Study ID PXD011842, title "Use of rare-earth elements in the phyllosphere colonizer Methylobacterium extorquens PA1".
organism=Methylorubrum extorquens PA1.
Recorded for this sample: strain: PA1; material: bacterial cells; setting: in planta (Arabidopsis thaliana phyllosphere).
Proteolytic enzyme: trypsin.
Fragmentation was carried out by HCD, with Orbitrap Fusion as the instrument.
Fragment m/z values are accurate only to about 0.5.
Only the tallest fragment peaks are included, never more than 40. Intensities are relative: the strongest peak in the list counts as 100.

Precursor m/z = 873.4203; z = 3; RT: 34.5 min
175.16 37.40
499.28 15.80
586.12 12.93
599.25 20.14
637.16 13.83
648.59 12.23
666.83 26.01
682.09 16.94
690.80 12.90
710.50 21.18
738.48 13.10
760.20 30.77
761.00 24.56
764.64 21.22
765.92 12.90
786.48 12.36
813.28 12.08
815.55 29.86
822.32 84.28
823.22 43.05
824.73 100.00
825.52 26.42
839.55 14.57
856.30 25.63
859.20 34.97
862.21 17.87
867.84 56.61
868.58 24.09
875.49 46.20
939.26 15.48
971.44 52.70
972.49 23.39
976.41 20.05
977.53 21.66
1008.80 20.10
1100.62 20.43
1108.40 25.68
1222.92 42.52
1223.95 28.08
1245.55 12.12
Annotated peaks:
- y1 +R, 175.16
- y8, 976.41
- y13 2+, 760.20
- y14 2+ +E, 824.73
- y17 2+ +GGD, 939.26
- b5, 586.12
- b8 +RGG, 856.30
- b9 +D, 971.44
- b10 +E, 1100.62
- b14 2+, 764.64
- b15 2+ +D, 822.32
- b20 2+, 1108.40
- b22 2+ +ND, 1222.92
- b8-NH3, 839.55
- b22 3+ or y14-H2O 2+, 815.55
- precursor-H2O 3+, 867.84
- b9 iso1, 972.49
Candidate: LSEQQRGGDEGTRLDQLTTENDR [very likely]
Molecular formula: C103H172N36O44
Theoretical neutral mass: 2617.2328 Da
Mass error: +2.4 ppm
Backbone bonds with an ion: 9 of 22
Precursor neutral mass: 2617.239 Da
Residues whose order the peaks leave open: L1-Q5, G11-L14, Q16-E20, N21-D22